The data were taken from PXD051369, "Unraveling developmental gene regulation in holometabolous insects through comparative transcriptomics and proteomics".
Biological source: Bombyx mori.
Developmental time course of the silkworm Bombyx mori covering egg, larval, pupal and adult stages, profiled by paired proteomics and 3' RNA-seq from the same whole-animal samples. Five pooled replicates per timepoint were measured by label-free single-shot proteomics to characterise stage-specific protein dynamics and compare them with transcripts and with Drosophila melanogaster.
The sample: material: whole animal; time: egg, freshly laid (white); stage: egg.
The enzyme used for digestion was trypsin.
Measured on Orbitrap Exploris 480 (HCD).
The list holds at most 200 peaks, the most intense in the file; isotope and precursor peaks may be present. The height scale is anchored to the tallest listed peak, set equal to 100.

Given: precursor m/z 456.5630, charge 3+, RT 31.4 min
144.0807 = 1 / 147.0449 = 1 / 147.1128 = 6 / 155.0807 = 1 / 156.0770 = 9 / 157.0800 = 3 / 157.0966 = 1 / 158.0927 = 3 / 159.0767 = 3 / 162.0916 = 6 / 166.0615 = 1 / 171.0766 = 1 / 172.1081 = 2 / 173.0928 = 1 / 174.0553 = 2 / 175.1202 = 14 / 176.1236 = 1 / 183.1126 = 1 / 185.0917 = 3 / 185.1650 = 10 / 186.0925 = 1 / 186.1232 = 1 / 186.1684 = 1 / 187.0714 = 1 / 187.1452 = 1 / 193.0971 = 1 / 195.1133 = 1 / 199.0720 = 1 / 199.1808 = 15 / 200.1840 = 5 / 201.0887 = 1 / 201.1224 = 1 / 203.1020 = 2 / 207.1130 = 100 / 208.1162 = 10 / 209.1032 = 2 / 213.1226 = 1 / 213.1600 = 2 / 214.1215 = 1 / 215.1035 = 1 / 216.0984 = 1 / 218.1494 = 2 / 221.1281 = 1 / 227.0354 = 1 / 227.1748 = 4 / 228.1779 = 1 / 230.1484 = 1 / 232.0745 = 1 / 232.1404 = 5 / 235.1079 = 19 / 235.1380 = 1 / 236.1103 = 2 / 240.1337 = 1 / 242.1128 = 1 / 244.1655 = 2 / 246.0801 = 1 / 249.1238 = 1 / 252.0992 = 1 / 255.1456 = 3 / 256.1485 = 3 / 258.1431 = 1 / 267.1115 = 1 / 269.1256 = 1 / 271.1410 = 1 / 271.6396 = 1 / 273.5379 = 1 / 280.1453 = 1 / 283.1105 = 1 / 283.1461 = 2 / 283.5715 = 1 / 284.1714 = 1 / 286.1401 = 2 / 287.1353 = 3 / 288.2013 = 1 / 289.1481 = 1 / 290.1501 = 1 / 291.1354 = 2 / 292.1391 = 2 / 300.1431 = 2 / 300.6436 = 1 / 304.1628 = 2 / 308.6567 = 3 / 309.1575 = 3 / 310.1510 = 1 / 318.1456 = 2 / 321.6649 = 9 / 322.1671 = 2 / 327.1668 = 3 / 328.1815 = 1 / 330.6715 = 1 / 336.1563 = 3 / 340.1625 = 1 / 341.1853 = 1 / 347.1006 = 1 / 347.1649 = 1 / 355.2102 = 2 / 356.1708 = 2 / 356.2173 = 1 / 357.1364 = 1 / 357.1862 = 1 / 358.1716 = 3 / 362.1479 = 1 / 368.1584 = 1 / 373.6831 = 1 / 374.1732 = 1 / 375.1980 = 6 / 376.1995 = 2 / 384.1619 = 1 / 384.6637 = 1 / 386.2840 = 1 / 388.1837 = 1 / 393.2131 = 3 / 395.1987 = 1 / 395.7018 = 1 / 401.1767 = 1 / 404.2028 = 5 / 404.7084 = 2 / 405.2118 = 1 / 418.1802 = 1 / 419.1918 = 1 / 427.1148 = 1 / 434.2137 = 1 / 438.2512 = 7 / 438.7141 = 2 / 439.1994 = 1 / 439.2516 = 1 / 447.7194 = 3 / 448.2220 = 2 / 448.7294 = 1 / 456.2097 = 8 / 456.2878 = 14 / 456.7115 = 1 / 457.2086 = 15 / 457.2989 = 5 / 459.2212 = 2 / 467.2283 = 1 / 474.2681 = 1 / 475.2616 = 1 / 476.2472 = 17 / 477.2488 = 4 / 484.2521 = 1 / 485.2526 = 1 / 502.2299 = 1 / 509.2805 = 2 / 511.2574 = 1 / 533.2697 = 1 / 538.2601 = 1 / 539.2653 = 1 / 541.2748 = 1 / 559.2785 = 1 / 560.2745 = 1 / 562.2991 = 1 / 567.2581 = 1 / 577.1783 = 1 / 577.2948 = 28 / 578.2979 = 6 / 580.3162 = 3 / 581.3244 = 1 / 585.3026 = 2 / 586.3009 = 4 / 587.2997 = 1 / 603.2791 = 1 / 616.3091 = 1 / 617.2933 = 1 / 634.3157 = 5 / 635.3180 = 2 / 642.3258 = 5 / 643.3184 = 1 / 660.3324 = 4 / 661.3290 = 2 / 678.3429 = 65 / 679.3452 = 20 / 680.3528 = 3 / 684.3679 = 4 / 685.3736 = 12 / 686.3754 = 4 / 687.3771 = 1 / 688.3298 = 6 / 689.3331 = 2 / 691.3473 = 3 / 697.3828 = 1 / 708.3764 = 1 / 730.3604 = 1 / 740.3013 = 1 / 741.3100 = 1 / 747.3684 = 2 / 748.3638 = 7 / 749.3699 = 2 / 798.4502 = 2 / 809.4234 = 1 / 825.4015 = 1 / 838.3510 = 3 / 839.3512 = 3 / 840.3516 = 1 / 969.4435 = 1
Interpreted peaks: y1 +K = 147.11; y2 +H = 284.17; y4 +PG = 438.25; y5 +A = 509.28; y5++ = 255.15; y6 +A = 580.32; y7 +Q = 708.38; y8 +T = 809.42; y9 +C[+57.0215] = 969.44; b2 +LV = 213.16; b3 +D = 328.18; y7-NH3 = 691.35; a2 = 185.17; a2 isotope = 186.17; y4 isotope = 439.25; y6 isotope = 581.32
Rank 1: LVDAC[+57.0215]TQAAPGHK (high, 90%)
Modified residues: carbamidomethylation on C5
Chemical formula: C57H94N18O19S
Monoisotopic mass: 1366.6663 Da
Precursor mass error: +0.6 ppm
Explained intensity: 6%
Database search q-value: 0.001
Probably co-isolated: LIVTEHAK, 2+, precursor 455.77. Ions: y2 = 218.15; b2 = 227.17; y3 = 355.21; y4 = 484.25; y5 = 585.30; y6 = 684.37